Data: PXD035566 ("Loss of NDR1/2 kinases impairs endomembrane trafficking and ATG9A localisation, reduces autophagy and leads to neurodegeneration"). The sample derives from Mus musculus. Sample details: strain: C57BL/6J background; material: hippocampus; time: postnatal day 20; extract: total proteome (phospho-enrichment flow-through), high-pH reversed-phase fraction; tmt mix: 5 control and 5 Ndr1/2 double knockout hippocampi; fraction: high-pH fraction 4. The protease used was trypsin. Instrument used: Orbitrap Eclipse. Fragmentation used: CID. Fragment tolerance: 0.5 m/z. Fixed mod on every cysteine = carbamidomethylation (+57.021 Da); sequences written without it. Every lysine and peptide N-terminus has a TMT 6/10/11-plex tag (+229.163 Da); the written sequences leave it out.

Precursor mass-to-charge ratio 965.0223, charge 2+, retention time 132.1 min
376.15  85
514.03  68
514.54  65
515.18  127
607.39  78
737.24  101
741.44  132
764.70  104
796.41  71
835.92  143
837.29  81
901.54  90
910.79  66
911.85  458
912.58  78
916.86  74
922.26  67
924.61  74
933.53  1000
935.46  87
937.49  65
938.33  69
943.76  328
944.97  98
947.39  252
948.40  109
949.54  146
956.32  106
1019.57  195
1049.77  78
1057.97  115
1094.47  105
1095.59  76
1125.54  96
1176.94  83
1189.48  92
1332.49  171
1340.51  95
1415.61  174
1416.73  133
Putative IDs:
1. GFGVFVEEVESGSK (probable, 90%)
PTMs: only the fixed ones
Molecular formula: C82[13C]8H139N17[15N]2O27
Calculated monoisotopic mass: 1928.0297 Da
Mass error: +0.2 ppm
Explained intensity: 14%
Backbone bonds with an ion: 4 of 13
Protein match: Rap guanine nucleotide exchange factor (GEF) 6 (Rapgef6, Q5NCJ1)
Residues: 553-566
Organism: Mus musculus
Order not shown by the fragments: G1-F5, V6-E8, V9-E10, S11-S13
Interpreted peaks: [(376.15, "y1"), (607.39, "y4"), (737.24, "b5"), (937.49, "a7"), (947.39, "b7-H2O or y7-NH3"), (1094.47, "b8"), (1095.59, "b8 iso1")]